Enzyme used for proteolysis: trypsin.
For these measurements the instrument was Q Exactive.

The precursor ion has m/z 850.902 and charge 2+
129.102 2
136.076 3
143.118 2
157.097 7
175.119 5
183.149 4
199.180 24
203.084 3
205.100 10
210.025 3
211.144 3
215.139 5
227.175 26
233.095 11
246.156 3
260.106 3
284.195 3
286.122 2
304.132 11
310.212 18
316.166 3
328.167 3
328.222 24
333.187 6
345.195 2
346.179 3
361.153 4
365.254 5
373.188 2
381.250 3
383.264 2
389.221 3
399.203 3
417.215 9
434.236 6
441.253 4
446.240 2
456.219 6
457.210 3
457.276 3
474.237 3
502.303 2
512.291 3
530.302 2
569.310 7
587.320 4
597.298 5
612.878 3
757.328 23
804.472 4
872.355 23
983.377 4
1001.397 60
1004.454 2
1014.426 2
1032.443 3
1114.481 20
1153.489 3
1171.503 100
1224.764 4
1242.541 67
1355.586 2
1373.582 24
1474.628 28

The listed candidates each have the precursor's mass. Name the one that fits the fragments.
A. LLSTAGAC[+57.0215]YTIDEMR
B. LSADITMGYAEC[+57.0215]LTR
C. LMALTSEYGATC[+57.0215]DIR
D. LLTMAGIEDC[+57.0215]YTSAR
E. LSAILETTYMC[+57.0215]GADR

LLTMAGIEDC[+57.0215]YTSAR, listed as D. Ion types: b and y; matched: 3 for A, 1 for B, 4 for C, 17 for D and 2 for E.

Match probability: 99%
Fragment assignments: 136.076 Imm-Y; 175.119 y(1); 199.180 a(2); 203.084 int. MA; 205.100 int. TM-CO; 215.139 int. LT; 227.175 b(2); 233.095 int. TM; 246.156 y(2); 260.106 int. MAG; 286.122 int. TMA-H2O; 304.132 int. TMA; 310.212 b(3)-H2O; 328.167 int. LTM-H2O; 328.222 b(3); 333.187 y(3); 346.179 int. LTM; 361.153 int. TMAG; 373.188 int. MAGI; 417.215 int. LTMA; 434.236 y(4); 441.253 b(4)-H2O; 502.303 a(5); 512.291 b(5)-H2O; 530.302 b(5); 569.310 b(6)-H2O; 587.320 b(6); 597.298 y(5); 757.328 y(6); 872.355 y(7); 1001.397 y(8); 1114.481 y(9); 1153.489 y(10)-H2O; 1171.503 y(10); 1242.541 y(11); 1373.582 y(12); 1474.628 y(13)